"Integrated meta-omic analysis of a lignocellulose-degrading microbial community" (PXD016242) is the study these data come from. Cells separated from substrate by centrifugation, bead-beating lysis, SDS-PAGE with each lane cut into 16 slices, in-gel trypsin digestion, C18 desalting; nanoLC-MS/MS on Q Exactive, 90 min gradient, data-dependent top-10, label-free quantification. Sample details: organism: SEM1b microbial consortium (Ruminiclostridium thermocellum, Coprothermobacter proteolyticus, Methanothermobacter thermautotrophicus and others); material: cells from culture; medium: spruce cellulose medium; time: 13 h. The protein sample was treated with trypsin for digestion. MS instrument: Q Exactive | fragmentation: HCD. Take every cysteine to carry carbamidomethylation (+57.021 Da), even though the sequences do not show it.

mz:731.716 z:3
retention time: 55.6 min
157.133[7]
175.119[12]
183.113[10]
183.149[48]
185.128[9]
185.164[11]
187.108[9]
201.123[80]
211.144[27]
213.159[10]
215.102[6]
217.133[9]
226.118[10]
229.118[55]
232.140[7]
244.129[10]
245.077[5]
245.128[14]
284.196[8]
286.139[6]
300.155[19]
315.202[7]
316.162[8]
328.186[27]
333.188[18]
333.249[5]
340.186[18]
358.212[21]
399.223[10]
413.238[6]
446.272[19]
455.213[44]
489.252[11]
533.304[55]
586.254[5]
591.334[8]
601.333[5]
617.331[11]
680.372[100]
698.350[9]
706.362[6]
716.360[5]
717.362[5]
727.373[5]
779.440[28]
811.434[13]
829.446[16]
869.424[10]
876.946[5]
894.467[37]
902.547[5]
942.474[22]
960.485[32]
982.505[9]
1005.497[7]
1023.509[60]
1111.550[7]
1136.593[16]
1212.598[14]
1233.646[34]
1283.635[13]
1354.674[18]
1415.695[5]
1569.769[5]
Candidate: EVDKPFLMPIEDVFSITGR
Match probability: 99%
Calculated mass: 2192.1187 Da; Cleavages seen: 14 of 18; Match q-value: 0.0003; From protein: Elongation factor Tu (tuf, B5Y989); Precursor neutral mass: 2192.126 Da; Order taken from the database: E1-V2, D3-F6
Assigned peaks: y1 = 175.119, int. PI-CO = 183.149, int. VD-CO = 187.108, a2 = 201.123, int. PI = 211.144, int. VD = 215.102, int. PF-CO = 217.133, b2 = 229.118, y2 = 232.140, int. DK = 244.129, int. ED = 245.077, int. PF = 245.128, y3-NH3 = 316.162, y3 = 333.188, int. PIE = 340.186, int. PFL = 358.212, y4 = 446.272, b4-NH3 = 455.213, int. PFLM = 489.252, y5 = 533.304, y11^2 = 617.331, y6 = 680.372, b6-H2O = 698.350, b6 = 716.360, y7 = 779.440, b7-H2O = 811.434, b7 = 829.446, y8 = 894.467, b8-H2O = 942.474, b8 = 960.485, y9-H2O = 1005.497, y9 = 1023.509, y10 = 1136.593, y11 = 1233.646